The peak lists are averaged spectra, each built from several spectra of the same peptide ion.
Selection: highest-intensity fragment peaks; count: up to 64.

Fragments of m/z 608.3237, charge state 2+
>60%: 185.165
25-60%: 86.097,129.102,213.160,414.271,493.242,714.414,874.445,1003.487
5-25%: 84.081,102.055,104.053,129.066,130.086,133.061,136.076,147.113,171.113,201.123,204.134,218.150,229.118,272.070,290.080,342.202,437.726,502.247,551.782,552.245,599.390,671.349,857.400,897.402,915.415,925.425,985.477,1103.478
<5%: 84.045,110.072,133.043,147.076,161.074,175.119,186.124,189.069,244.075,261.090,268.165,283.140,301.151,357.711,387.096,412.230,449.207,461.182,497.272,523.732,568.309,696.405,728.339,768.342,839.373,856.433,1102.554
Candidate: LVEC[Carbamidomethyl]N[Deamidated]GKPVAK
Confidence in the match: high
Modified residues: carbamidomethylation on C4 and deamidation on N5; Matched intensity: 77%; Residues whose order the peaks leave open: G6-K7, P8-V9
Fragment ions:
m/z 185.165: a2
m/z 86.097: immonium L/I
m/z 213.160: b2
m/z 1003.487: y9
m/z 129.102: y1-H2O
m/z 714.414: y7
m/z 414.271: y4
m/z 493.242: y9-H2O++
m/z 874.445: y8
m/z 599.390: y6
m/z 147.113: y1
m/z 84.081: immonium K-NH3
m/z 437.726: y8++
m/z 218.150: y2
m/z 985.477: y9-H2O
m/z 551.782: y10++
m/z 342.202: b3
m/z 130.086: y1-NH3
m/z 290.080: internal-EC[Carbamidomethyl]
m/z 171.113: internal-VA
m/z 229.118: internal-VE
m/z 102.055: immonium E
m/z 201.123: y2-NH3
m/z 272.070: internal-EC[Carbamidomethyl]-H2O
m/z 186.124: internal-GK
m/z 461.182: internal-C[Carbamidomethyl]N[Deamidated]GK
m/z 357.711: y7++
m/z 301.151: internal-N[Deamidated]GK
m/z 1102.554: y10
m/z 84.045: immonium E-H2O
m/z 133.043: immonium C(cam)
m/z 268.165: internal-PVA

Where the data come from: The material is from Escherichia coli. Fragmentation method: HCD.